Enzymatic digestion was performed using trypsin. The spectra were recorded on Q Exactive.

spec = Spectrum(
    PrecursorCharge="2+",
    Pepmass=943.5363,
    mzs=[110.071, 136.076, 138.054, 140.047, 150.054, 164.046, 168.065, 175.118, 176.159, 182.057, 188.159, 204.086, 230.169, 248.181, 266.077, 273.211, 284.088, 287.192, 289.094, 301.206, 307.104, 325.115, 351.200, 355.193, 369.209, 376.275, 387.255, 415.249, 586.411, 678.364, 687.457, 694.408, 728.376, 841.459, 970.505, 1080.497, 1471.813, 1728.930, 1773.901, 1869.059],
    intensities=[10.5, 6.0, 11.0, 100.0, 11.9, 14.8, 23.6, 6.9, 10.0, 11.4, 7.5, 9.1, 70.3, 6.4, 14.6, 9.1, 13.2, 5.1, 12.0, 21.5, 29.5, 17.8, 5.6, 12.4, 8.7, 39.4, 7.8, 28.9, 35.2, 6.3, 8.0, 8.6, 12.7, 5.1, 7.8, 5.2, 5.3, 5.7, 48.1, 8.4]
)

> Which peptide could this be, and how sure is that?
#1 (+229.16)-ANPSELEQTTPLK(+229.16) - 99%

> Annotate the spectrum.
y1 376.275
y3 586.411
y4 687.457
y11 1471.813
b1 301.206
b2 415.249
b5 728.376
b6 841.459
b7 970.505
a1 273.211
a2 387.255
intact tag 230.169

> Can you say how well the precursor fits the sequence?
The computed m/z is 943.5354; the error is therefore +1.0 ppm.

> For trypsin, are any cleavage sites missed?
The peptide contains none.

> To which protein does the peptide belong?
VWFA domain-containing protein (NEMVEDRAFT_v1g207953, A7S7E3), residues 2721 to 2733.

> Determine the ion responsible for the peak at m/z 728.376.
m/z 728.376: b5, the first 5 residues (ANPSE), charge 1+.